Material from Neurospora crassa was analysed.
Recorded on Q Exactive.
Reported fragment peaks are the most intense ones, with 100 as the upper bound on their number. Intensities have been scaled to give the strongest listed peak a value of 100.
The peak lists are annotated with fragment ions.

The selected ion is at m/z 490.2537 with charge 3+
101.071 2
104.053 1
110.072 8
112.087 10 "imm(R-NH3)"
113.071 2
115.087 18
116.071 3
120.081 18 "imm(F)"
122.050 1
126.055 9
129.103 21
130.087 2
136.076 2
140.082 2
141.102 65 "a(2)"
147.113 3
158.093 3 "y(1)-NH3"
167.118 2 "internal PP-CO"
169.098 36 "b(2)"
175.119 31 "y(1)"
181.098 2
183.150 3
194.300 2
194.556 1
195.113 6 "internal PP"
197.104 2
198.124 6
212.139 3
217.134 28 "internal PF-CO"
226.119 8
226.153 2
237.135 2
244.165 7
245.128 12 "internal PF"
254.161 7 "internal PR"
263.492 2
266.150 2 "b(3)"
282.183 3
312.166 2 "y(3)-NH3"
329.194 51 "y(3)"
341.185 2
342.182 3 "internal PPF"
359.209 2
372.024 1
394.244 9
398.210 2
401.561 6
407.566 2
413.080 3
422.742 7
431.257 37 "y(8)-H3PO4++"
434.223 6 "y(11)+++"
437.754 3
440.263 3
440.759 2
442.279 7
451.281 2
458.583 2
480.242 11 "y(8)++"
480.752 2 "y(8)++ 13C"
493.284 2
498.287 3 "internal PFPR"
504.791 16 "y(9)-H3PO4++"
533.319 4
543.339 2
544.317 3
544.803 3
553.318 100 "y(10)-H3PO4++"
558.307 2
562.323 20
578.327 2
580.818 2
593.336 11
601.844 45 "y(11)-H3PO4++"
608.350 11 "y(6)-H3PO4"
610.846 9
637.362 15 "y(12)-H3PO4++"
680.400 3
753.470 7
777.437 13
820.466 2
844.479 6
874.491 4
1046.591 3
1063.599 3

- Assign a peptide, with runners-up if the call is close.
  PAPPFPRPLS[Phospho]PGR 99%